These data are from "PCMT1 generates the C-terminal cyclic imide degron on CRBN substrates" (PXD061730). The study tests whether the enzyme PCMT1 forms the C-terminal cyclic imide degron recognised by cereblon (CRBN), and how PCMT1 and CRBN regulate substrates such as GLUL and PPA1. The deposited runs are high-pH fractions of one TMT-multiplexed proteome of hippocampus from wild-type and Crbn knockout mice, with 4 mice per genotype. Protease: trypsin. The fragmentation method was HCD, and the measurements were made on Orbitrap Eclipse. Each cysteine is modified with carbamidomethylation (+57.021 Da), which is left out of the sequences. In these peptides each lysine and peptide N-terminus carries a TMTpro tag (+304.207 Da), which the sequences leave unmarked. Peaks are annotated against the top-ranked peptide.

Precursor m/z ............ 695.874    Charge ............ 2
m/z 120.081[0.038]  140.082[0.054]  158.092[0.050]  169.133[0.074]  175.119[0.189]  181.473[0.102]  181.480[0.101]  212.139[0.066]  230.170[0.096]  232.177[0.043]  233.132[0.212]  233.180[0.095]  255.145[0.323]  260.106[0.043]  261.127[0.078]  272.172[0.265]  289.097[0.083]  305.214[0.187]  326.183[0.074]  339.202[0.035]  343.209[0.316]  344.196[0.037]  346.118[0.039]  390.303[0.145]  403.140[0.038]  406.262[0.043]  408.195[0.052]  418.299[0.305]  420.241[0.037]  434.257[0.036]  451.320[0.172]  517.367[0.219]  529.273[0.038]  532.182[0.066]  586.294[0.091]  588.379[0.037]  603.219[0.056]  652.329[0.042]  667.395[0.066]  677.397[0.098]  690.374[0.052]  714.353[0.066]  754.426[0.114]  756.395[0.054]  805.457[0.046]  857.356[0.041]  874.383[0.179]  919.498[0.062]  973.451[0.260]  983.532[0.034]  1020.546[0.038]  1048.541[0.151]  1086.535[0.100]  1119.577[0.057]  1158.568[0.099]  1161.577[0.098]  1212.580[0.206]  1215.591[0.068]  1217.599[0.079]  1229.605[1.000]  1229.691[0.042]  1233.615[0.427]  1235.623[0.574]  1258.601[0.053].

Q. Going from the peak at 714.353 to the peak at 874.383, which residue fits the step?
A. Measured gap 160.030 versus residue mass 160.031: a match to cysteine (C) with carbamidomethylation.

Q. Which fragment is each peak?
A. 175.119 (y1 +R); 272.172 (y2 +P); 343.209 (y3 +A); 529.273 (y5 +GE); 586.294 (y6 +G); 714.353 (y7 +Q); 874.383 (y8 +C); 973.451 (y9 +V); 418.299 (b1 +L); 517.367 (b2 +V); 677.397 (b3 +C); 805.457 (b4 +Q); 919.498 (b6 +GG); 1048.541 (b7 +E); 1119.577 (b8 +A); 158.092 (y1-NH3); 255.145 (y2-NH3); 326.183 (y3-NH3); 857.356 (y8-NH3); 390.303 (a1); 1020.546 (a7); 346.118 (CQG internal); 403.140 (CQGG internal); 305.214 (whole tag)

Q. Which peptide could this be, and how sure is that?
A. LVCQGGEAPR, probability 99%

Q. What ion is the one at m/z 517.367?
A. It is b2 at m/z 517.367: the first 2 residues (LV), charge 1+.